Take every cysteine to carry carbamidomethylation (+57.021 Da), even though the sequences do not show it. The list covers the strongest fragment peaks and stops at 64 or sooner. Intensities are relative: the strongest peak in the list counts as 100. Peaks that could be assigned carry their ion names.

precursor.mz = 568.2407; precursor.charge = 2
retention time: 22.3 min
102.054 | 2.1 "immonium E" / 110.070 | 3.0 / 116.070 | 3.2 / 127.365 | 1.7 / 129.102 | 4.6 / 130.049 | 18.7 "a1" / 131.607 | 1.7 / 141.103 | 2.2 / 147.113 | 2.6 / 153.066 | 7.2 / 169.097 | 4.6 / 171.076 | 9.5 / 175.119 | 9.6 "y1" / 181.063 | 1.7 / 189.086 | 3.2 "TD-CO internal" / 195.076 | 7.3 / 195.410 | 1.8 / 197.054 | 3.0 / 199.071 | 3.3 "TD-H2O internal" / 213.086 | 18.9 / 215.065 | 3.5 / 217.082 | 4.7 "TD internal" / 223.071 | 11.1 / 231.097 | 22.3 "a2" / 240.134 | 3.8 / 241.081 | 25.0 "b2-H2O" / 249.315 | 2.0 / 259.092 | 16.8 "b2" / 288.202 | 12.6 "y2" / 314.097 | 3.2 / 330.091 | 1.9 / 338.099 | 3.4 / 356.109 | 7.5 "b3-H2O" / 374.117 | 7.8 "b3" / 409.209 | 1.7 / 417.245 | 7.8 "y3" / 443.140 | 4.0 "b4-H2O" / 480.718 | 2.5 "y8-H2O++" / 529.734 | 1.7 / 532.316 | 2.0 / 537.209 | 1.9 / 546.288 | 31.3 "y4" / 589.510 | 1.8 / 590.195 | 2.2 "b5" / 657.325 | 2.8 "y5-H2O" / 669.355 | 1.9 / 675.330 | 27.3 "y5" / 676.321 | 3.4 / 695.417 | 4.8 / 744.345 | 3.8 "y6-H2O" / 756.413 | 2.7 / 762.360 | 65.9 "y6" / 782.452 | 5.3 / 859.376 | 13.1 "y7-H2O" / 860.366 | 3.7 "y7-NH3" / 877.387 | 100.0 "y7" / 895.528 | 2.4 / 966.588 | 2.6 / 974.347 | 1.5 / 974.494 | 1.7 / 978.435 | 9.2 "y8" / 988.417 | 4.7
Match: (ac)-DTDSEEEIR
How sure: very high, 99%
Formula: C44H70N12O23 | Mass error: -0.7 ppm | Matched intensity: 74% | Cleavages seen: 8 of 8 | Order not shown by the fragments: none

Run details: Derived from Homo sapiens. Peptides were produced with trypsin as the protease. Tandem mass spectra were obtained by HCD.